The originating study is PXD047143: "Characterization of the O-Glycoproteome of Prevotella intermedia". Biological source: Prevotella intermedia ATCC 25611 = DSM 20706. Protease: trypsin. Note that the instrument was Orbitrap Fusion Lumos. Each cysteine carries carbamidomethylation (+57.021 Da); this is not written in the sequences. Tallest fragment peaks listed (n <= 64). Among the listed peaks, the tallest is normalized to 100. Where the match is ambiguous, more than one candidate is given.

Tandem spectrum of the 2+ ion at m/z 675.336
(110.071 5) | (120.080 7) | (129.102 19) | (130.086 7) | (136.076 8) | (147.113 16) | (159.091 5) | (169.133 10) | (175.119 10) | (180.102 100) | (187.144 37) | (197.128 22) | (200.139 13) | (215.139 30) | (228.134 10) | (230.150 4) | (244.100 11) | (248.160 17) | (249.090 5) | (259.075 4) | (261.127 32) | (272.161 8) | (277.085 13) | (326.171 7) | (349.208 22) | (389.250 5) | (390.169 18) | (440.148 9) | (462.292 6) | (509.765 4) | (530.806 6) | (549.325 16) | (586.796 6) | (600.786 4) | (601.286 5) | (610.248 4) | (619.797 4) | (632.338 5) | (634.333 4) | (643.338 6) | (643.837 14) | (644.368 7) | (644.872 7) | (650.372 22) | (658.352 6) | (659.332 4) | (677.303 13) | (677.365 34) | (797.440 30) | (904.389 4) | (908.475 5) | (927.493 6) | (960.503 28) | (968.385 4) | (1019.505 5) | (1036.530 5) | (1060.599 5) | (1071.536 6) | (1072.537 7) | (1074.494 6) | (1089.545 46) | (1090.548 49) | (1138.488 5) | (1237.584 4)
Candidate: LM[Oxidation]EYFTSITTK
Posterior probability: 99%
Also possible: none in contention
Modified residues: oxidation on M2
Theoretical neutral mass: 1348.6585 Da
Intensity explained: 48%
Precursor neutral mass: 1348.657 Da
Order not fixed by the main ion series: L1-M2
Identified fragments:
* 120.08 = F immonium
* 129.10 = y1-H2O
* 130.09 = y1-NH3
* 136.08 = Y immonium
* 147.11 = y1
* 197.13 = b2-CH4SO
* 230.15 = y2-H2O
* 248.16 = y2
* 261.13 = b2
* 326.17 = b3-CH4SO
* 349.21 = y3
* 390.17 = b3
* 440.15 = M[Oxidation]EY internal
* 462.29 = y4
* 549.33 = y5
* 643.34 = parent-CH4SO²⁺
* 650.37 = y6
* 797.44 = y7
* 960.50 = y8
* 1071.54 = y9-H2O
* 1072.54 = y9-H2O M+1
* 1089.55 = y9
* 1090.55 = y9 M+1